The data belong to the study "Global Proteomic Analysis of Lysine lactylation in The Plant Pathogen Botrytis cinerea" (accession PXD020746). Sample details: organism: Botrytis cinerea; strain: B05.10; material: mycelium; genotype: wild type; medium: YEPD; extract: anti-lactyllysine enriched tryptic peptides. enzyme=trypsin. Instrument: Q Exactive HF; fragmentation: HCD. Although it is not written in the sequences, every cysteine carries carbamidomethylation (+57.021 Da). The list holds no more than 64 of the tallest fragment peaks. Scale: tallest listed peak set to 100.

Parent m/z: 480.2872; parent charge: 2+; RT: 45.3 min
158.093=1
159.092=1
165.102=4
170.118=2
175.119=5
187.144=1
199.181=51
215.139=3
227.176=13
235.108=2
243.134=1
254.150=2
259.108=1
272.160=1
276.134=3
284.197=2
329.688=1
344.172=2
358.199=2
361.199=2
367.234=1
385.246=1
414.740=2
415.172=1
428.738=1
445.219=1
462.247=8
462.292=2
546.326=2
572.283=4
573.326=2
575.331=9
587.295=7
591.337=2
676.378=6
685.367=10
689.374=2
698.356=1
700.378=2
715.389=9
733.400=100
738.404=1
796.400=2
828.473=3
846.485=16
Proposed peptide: LLGTLTWR
Chance of being right: 50%
Not ruled out: ILGTLTWR (prob. 50%)
I/L variants: identical fragment masses.
Observed mass: 958.560 Da
Ions assigned (top candidate):
158.093 y1-NH3
159.092 Imm-W
175.119 y1
187.144 int. TL-CO
199.181 a2
215.139 int. TL
227.176 b2
254.150 int. LGT-H2O
272.160 int. LGT
284.197 b3
329.688 y5-H2O++
344.172 y2-NH3
358.199 y6-H2O++
361.199 y2
367.234 b4-H2O
385.246 b4
414.740 y7-H2O++
445.219 y3-NH3
462.247 y3
575.331 y4
676.378 y5
715.389 y6-H2O
733.400 y6
828.473 y7-H2O
846.485 y7